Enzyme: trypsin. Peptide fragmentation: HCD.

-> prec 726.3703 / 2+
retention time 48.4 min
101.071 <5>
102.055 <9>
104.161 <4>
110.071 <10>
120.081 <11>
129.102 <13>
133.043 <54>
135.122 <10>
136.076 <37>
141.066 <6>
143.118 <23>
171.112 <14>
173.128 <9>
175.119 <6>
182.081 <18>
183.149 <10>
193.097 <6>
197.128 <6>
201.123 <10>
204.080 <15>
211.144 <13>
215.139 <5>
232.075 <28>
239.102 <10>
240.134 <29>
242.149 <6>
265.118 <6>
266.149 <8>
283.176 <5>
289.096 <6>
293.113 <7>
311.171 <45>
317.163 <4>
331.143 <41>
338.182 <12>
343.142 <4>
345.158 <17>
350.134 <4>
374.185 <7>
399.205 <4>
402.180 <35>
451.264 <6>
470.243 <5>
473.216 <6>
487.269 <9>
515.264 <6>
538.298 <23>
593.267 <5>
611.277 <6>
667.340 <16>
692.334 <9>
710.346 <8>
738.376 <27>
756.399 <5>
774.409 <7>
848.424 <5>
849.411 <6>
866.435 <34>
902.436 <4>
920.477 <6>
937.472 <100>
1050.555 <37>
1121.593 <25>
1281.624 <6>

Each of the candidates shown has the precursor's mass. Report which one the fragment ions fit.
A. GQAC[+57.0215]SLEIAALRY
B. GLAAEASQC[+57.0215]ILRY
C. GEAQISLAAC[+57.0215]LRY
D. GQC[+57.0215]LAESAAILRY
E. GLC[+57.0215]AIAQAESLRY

E, i.e. GLC[+57.0215]AIAQAESLRY.

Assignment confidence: 0.99
Fragment ions:
  182.081 y1 +Y
  338.182 y2 +R
  451.264 y3 +L
  538.298 y4 +S
  667.340 y5 +E
  738.376 y6 +A
  866.435 y7 +Q
  937.472 y8 +A
  1050.555 y9 +I
  1121.593 y10 +A
  1281.624 y11 +C[+57.0215]
  171.112 b2 +GL
  331.143 b3 +C[+57.0215]
  402.180 b4 +A
  515.264 b5 +I
  848.424 y7-H2O
  849.411 y7-NH3
  143.118 a2
  374.185 a4
  487.269 a5
  173.128 internal SL-CO
  201.123 internal SL
  204.080 internal C[+57.0215]A-CO
  232.075 internal C[+57.0215]A
  345.158 internal LC[+57.0215]A
  101.071 imm(Q)
  102.055 imm(E)
  133.043 imm(C(cam))
  136.076 imm(Y)